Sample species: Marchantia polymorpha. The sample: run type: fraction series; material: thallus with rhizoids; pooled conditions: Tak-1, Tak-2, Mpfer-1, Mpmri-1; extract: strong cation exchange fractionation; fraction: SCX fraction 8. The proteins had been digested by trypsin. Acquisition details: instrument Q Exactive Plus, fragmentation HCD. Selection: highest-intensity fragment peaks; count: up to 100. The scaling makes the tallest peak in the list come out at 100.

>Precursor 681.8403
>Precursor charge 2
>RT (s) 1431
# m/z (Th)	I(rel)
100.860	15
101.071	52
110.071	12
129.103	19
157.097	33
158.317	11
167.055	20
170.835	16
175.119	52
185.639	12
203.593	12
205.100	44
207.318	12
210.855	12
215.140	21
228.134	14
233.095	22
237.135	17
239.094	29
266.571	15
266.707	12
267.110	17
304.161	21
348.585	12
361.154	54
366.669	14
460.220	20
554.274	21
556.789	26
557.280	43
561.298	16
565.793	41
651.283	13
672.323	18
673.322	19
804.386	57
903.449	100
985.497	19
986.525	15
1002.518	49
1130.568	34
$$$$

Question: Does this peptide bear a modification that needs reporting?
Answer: No, there is none to report.

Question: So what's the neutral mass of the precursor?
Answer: The value is 1361.666 Da, the product of (m/z − 1.00728) and 2.

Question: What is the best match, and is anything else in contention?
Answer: TMQVVNEKEER
Certainty: 0.99

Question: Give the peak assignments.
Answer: 101.07 [imm(Q)] | 175.12 [y1] | 205.10 [a2] | 228.13 [internal QV] | 233.10 [b2] | 304.16 [y2] | 361.15 [b3] | 460.22 [b4] | 556.79 [y9-H2O(2+)] | 557.28 [y9-NH3(2+)] | 561.30 [y4] | 565.79 [y9(2+)] | 672.32 [y5-H2O] | 804.39 [y6] | 903.45 [y7] | 985.50 [y8-NH3] | 1002.52 [y8] | 1130.57 [y9]

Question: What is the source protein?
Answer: Uncharacterized protein (AXG93_2507s1200, A0A176W5J6), residues 194 to 204.